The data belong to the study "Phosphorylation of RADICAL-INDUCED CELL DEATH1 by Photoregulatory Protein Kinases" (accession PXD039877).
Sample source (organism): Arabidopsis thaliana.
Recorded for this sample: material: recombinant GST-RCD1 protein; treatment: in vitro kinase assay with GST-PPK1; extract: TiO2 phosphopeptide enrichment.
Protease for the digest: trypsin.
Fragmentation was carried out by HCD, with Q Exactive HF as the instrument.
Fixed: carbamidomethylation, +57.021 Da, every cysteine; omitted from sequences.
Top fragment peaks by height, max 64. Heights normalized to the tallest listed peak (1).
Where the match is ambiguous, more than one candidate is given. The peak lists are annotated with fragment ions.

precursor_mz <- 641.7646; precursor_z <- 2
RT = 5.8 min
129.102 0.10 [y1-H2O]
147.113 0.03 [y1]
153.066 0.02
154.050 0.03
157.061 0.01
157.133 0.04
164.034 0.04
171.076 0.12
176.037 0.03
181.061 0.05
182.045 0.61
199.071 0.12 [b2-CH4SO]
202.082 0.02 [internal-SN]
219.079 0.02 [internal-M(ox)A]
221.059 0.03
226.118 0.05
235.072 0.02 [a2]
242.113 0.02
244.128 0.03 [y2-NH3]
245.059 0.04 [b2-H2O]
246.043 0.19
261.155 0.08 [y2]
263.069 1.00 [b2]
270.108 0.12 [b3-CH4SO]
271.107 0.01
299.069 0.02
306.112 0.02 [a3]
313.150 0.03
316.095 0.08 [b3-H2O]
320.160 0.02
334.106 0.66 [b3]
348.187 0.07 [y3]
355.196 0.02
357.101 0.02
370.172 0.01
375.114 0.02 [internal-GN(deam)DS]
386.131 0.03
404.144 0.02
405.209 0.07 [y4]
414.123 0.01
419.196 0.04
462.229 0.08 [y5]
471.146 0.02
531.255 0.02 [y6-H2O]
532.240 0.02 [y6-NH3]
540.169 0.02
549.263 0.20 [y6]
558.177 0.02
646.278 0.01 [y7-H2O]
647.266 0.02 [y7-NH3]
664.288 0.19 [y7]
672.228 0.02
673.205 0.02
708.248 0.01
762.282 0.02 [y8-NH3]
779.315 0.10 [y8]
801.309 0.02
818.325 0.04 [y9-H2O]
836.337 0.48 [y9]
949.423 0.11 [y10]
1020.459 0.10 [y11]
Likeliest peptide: DM(ox)AIGN(deam)DSGGSNK (0.99)
Modified residues: oxidation on M2 and deamidation on N6; Precursor error: +0.3 ppm; Explained intensity: 71%; Residues whose order the peaks leave open: D1-M2